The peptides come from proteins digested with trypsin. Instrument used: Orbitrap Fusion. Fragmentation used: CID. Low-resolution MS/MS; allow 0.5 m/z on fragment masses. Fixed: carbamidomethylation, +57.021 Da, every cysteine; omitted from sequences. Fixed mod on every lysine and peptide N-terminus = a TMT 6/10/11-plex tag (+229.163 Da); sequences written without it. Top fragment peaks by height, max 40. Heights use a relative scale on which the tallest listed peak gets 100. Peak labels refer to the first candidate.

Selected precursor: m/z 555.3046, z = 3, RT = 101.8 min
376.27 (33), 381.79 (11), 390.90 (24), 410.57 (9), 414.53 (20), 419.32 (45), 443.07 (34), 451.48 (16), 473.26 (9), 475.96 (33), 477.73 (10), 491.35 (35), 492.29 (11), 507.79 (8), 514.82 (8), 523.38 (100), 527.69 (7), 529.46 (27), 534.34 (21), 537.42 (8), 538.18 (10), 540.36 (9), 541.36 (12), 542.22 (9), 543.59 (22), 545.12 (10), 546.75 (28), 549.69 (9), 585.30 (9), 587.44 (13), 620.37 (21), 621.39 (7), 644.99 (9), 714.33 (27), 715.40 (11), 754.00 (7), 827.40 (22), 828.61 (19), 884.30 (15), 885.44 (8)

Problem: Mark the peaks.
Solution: 376.27: y1 +K | 491.35: y2 +D | 620.37: y3 +E | 419.32: y5 2+ +GC | 475.96: y6 2+ +I | 540.36: y7 2+ +E | 585.30: b3 +ELI | 714.33: b4 +E | 827.40: b5 +I | 414.53: b5 2+ | 884.30: b6 +G | 443.07: b6 2+ | 587.44: b8 2+ +CE | 473.26: y2-H2O | 492.29: y2 iso1 | 621.39: y3 iso1 | 715.40: b4 iso1 | 885.44: b6 iso1

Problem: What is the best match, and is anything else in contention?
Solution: ELIEIGCEDK
Estimated confidence: 0.99

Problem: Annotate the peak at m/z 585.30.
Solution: Ion: b3. m/z: 585.30. Corresponds to the first 3 residues (ELI), charge 1+.

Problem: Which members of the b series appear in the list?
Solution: b3, b4, b5, b6 and b8.

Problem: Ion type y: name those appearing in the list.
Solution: y1, y2, y3, y5, y6 and y7.

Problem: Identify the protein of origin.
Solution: DNA mismatch repair protein Mlh1 (MLH1, P40692), residues 227 to 236.